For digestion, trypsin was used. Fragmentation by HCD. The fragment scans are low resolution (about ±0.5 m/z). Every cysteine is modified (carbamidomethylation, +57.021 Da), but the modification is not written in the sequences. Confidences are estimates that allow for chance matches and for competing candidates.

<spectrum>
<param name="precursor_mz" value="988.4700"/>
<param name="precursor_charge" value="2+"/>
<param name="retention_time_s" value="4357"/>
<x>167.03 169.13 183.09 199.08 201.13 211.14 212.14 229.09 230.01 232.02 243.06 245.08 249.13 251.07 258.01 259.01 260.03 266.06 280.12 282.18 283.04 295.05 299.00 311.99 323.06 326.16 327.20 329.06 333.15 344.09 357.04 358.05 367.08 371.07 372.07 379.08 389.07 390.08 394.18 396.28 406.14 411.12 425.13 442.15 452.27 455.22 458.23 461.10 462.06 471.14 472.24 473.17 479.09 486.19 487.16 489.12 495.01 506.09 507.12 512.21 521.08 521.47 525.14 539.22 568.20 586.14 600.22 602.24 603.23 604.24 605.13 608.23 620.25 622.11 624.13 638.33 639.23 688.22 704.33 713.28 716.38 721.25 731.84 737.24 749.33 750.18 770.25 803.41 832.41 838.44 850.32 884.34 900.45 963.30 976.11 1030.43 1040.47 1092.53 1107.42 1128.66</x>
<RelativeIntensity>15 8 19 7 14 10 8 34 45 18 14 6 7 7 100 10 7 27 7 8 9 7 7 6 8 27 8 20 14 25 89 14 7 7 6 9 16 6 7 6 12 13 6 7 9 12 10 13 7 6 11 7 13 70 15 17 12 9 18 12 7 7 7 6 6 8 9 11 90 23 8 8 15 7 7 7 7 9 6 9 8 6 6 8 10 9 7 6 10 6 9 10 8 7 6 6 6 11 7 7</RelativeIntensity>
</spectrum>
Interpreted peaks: 201.13 a2+, 211.14 b2-H2O+, 229.09 b2+, 230.01 y2-NH3+, 326.16 b3-H2O+, 344.09 b3+, 479.09 a4+, 489.12 b4-H2O+, 506.09 y4+, 507.12 b4+, 602.24 b5-H2O+, 603.23 y5+, 604.24 y5+ M+1, 620.25 b5+, 716.38 y6+, 721.25 a6+, 749.33 b6+, 832.41 b7-H2O+, 850.32 b7+, 884.34 y8+, 1092.53 b9+
Proposed peptide: EVDYLETQNPALPCVEV (prob. 0.99)
Chemical formula: C86H134N20O31S
Calculated mass: 1974.9245 Da
Matched intensity: 31%
Cleavages seen: 10 of 16
Neutral mass: 1974.925 Da
Termini: one end was not made by the enzyme
Order taken from the database: E1-V2, Q8-N9, P10-A11, C14-V17